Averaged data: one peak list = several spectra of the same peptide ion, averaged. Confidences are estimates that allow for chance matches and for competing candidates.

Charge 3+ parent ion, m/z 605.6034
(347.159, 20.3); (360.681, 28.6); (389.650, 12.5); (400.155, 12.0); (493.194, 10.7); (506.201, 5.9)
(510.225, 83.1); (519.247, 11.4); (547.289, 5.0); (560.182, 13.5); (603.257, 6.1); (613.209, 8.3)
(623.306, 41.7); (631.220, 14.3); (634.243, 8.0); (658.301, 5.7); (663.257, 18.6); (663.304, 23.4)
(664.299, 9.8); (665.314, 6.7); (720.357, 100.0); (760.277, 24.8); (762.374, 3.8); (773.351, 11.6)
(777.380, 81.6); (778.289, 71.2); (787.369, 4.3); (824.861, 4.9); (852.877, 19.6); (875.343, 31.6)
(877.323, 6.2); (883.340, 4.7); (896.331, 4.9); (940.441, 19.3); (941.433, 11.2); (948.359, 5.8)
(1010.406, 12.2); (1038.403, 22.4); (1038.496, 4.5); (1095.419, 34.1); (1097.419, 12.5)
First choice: FAC[Carbamidomethyl]HFDPYGPIYGDR
Confidence in the match: 0.99
Alternatives: none in contention
PTMs: carbamidomethylation on C3
Molecular formula: C84H111N21O23S
Calculated mass: 1813.7882 Da
Explained intensity: 79%
Order not fixed by the main ion series: F1-F5, G13-R15
Annotated peaks: y3 347.159; y4 510.225; y5 623.306; y6 720.357; y6++ 360.681; y7 777.380; y8 940.441; y9++ 519.247; b5 663.257; b6 778.289; b6++ 389.650; b7 875.343; b8 1038.403; b9 1095.419; y4-NH3 493.194; b6-H2O 760.277; a8 1010.406; int HFD 400.155; int C[Carbamidomethyl]HFD 560.182; y8 isotope 941.433

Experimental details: The analysed material came from Zea mays. Fragmented using CID.